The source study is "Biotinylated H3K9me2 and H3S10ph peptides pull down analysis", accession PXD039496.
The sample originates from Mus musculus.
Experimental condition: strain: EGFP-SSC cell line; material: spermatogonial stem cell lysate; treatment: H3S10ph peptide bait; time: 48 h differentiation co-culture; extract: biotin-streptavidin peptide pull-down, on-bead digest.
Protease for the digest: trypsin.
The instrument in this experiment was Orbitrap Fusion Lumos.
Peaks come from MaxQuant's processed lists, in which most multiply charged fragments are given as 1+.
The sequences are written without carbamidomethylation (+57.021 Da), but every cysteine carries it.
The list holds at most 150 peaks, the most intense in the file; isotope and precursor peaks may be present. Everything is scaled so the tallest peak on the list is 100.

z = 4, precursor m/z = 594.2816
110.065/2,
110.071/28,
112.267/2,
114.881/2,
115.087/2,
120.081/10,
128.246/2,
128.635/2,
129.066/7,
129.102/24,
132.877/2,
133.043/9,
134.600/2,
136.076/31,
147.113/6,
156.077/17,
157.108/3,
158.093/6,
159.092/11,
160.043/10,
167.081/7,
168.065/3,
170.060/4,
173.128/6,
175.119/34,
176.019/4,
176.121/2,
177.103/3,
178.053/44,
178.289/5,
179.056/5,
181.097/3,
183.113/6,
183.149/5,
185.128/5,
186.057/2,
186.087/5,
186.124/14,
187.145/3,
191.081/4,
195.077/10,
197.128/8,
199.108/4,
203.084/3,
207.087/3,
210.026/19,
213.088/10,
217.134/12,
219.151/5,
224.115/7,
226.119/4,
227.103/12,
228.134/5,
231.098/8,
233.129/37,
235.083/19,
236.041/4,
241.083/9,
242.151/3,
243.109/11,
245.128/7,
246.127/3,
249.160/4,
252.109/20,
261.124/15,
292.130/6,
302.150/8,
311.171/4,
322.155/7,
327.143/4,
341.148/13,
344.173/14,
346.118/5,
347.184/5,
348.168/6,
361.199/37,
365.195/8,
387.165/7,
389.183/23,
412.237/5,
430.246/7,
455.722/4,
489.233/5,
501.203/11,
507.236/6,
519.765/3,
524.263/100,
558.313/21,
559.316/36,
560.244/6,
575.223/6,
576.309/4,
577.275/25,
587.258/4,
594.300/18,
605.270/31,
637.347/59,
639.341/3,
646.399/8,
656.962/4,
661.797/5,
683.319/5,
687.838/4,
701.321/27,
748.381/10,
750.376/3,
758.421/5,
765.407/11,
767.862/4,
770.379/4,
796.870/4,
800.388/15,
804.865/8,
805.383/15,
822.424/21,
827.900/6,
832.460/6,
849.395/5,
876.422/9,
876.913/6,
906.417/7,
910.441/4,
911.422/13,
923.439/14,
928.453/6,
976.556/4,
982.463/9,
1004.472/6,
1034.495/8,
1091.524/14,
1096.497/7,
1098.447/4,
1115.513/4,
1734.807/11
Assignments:
* 175.119 = y1
* 361.199 = y2
* 524.263 = y3
* 637.347 = y4
* 765.407 = y5
* 822.424 = y6
* 982.463 = y7
* 1096.497 = y8
* 661.797 = y10^2
* 827.900 = y13^2
* 876.422 = y14^2
* 157.108 = y1-18
* 158.093 = y1-17
* 344.173 = y2-17
* 507.236 = y3-17
* 748.381 = y5-17
* 1734.807 = y14-17
* 241.083 = b2-18
* 605.270 = b5-18
* 849.395 = b7-18
* 906.417 = b8-18
* 1034.495 = b9-18
* 231.098 = a2
* 186.087 = int. GQ
* 186.124 = int. GK
* 199.108 = int. PE-28
* 217.134 = int. PF-28
* 224.115 = int. NH-28
* 227.103 = int. PE
* 228.134 = int. LN
* 242.151 = int. QI
* 245.128 = int. PF
* 252.109 = int. NH
* 302.150 = int. PFG
* 341.148 = int. PEN
* 346.118 = int. CGQ
* 365.195 = int. LNH
* 430.246 = int. PFGK
* 110.071 = immonium H
* 120.081 = immonium F
* 133.043 = immonium C(cam)
* 136.076 = immonium Y
* 159.092 = immonium W
* 176.121 = y1 13C
Leading candidate: EELNHPFGKPENCGQIYWR
ID confidence: high
Close rivals: none
PTMs: only the fixed ones | Elemental formula: C106H152N30O31S | Theoretical neutral mass: 2373.0960 Da | Bond coverage: 11 of 18 | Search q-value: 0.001 | Source protein: U3 small nucleolar RNA-associated protein 6 homolog (Utp6, Q8VCY6) | Residues the ladder does not order: E1-H5, F7-K9, P10-E11